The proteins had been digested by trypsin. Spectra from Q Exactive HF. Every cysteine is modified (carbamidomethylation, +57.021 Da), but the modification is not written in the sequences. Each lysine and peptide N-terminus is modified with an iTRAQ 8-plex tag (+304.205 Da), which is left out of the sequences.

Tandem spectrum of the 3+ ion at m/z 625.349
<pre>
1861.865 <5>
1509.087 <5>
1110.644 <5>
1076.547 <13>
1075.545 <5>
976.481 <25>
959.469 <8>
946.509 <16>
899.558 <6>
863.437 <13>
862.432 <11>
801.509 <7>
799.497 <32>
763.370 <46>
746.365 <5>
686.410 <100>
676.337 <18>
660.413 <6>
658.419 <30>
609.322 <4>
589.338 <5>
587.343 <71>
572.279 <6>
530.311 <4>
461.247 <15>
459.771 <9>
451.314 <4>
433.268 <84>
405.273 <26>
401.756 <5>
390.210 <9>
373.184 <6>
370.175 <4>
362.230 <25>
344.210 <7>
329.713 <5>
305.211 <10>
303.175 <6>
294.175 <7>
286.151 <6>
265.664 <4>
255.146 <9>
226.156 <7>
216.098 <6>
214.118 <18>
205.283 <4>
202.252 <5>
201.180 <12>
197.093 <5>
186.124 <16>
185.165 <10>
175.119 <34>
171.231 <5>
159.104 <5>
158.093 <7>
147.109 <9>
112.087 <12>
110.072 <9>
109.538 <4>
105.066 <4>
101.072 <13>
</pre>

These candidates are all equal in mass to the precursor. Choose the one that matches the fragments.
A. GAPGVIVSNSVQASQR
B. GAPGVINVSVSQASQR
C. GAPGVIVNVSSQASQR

C, i.e. GAPGVIVNVSSQASQR. b and y ion matches: 11 for A, 12 for B and 14 for C.

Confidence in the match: very strong
Fragment annotation: 175.119 is y1 | 303.175 is y2 | 390.210 is y3 | 461.247 is y4 | 676.337 is y6 | 763.370 is y7 | 862.432 is y8 | 976.481 is y9 | 1075.545 is y10 | 362.230 is b1 | 433.268 is b2 | 587.343 is b4 | 686.410 is b5 | 799.497 is b6 | 158.093 is y1-NH3 | 286.151 is y2-NH3 | 373.184 is y3-NH3 | 572.279 is y5-NH3 | 959.469 is y9-NH3 | 405.273 is a2 | 658.419 is a5 | 186.124 is int VN-CO | 214.118 is int VN | 216.098 is int SQ | 101.072 is imm Q | 112.087 is imm R-NH3 | 305.211 is tag ion